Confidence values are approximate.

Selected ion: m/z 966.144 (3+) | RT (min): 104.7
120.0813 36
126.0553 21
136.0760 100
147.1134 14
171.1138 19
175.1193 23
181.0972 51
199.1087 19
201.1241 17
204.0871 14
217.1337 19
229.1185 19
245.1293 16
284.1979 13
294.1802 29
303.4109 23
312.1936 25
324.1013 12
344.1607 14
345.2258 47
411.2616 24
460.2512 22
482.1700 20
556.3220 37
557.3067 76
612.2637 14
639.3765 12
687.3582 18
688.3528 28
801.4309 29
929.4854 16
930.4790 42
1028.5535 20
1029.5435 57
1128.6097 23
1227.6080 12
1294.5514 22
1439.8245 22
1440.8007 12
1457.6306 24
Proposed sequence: YC[Carbamidomethyl]GTPVGC[Carbamidomethyl]TNIAYPTLVVELMPN[Deamidated]GLR
Probability correct: 0.98
PTMs: carbamidomethylation on C2, carbamidomethylation on C8 and deamidation on N23
Monoisotopic mass: 2895.3969 Da
Matched intensity: 70%
Backbone bonds with an ion: 13 of 25
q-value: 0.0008
Source protein: Sodium/glucose cotransporter 1 (Slc5a1, Q8C3K6)
Residues: 354-379
Protein's organism: Mus musculus
Order not fixed by the main ion series: Y1-C2, G3-T4, P5-A12, P14-L16, G24-L25
Fragment matches: 136.08 [immonium Y]; 171.11 [GL internal]; 175.12 [y1]; 181.10 [TP-H2O internal]; 199.11 [TP internal]; 201.12 [VE-CO internal]; 229.12 [VE internal]; 294.18 [PTL-H2O internal]; 312.19 [PTL internal]; 324.10 [b2]; 345.23 [y3]; 411.26 [PTLV internal]; 460.25 [y4]; 482.17 [b4]; 557.31 [y5]; 639.38 [PTLVVE internal]; 688.35 [y6]; 801.43 [y7]; 930.48 [y8]; 1029.54 [y9]; 1128.61 [y10]; 1294.55 [b12]; 1457.63 [b13]

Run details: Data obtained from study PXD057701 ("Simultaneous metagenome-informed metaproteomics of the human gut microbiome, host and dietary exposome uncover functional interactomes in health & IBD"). Species in the dataset: Homo sapiens and Mus musculus. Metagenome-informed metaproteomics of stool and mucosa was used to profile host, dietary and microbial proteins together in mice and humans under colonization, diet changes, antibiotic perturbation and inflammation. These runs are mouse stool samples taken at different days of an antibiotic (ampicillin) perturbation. Protein digestion was performed with trypsin. Fragmentation | HCD.